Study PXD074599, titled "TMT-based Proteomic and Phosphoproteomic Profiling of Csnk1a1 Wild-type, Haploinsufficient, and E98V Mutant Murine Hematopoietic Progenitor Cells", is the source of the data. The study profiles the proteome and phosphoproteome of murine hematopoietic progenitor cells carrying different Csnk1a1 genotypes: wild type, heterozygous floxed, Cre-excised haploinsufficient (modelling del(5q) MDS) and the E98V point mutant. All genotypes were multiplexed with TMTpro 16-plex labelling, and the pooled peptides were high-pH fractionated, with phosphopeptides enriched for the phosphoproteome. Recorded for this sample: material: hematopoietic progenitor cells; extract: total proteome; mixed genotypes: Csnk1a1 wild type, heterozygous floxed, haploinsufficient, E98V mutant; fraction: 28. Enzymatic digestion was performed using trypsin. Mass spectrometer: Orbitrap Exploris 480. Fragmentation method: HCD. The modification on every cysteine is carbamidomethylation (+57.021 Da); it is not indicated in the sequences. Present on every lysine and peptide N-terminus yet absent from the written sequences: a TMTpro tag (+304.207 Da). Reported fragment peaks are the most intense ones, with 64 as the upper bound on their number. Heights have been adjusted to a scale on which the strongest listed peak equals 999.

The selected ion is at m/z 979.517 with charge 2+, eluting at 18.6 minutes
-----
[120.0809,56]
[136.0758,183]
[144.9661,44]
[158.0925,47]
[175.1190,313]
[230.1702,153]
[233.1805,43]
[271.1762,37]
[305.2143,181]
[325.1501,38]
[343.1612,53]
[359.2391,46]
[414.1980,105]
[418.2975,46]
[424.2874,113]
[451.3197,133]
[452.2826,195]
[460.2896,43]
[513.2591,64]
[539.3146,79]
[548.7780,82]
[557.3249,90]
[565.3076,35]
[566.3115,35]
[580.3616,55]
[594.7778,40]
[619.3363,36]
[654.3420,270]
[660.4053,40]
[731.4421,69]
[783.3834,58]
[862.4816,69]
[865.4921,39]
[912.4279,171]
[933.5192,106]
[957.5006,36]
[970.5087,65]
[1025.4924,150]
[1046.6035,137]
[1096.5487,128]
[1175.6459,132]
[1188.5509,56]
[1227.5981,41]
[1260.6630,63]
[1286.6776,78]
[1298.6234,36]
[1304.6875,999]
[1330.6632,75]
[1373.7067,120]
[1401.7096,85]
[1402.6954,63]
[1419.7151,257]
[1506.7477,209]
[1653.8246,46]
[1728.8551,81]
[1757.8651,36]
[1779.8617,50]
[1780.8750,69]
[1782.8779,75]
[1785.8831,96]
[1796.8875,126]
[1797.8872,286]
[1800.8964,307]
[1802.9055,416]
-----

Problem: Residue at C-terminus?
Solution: It is arginine (R).

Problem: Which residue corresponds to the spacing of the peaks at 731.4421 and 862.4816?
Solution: Between the peaks lies a gap of 131.0395, matching methionine (M), for which the residue mass is 131.0405.

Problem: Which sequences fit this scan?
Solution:
#1 FSN[Deamidated]EEIAMATVTALR (very high)

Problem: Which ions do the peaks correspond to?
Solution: y1 175.1190, y3 359.2391, y4 460.2896, y6 660.4053, y7 731.4421, y8 862.4816, y9 933.5192, y10 1046.6035, y11 1175.6459, y12 1304.6875, y13 1419.7151, y14 1506.7477, b1 452.2826, b2 539.3146, b3 654.3420, b4 783.3834, b5 912.4279, b7 1096.5487, b8 1227.5981, b9 1298.6234, y1-NH3 158.0925, y2-NH3 271.1762, y12-H2O 1286.6776, y13-H2O 1401.7096, y13-NH3 1402.6954, a1 424.2874, prec-H2O 2+ 970.5087, imm(F) 120.0809, whole tag 305.2143

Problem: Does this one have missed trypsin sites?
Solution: No site was missed.

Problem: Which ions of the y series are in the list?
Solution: y1, y3, y4, y6, y7, y8, y9, y10, y11, y12, y13 and y14.

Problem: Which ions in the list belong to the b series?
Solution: b1, b2, b3, b4, b5, b7, b8 and b9.